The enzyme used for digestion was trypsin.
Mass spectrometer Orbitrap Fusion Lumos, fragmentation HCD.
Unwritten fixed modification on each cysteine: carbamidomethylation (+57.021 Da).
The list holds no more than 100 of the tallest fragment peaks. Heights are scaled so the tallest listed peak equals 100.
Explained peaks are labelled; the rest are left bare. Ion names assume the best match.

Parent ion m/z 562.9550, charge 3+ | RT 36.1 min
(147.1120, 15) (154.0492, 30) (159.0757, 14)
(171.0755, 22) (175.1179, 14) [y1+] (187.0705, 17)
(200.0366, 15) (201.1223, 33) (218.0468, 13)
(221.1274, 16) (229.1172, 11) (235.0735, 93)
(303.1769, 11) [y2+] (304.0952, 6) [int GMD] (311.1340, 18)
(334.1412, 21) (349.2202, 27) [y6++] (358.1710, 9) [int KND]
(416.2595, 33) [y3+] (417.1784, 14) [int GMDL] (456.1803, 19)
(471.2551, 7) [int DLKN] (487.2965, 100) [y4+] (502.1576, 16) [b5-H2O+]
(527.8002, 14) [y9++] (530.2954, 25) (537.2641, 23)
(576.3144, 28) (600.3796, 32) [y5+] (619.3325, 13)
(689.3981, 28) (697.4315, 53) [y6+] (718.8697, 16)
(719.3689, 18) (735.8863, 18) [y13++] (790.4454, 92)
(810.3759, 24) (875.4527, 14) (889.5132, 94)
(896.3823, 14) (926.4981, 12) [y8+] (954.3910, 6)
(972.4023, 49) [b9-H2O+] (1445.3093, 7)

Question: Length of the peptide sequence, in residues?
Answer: Its length is 15 residues.

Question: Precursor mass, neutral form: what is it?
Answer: A neutral mass of 1685.843 Da follows from (m/z − 1.00728) × 3.

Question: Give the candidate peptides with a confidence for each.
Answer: ESGMDLKNDPLALQR
Confidence: 99%

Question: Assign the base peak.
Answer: The ion y4+ gives the peak at m/z 487.2965; it corresponds to the last 4 residues (ALQR), charge 1+.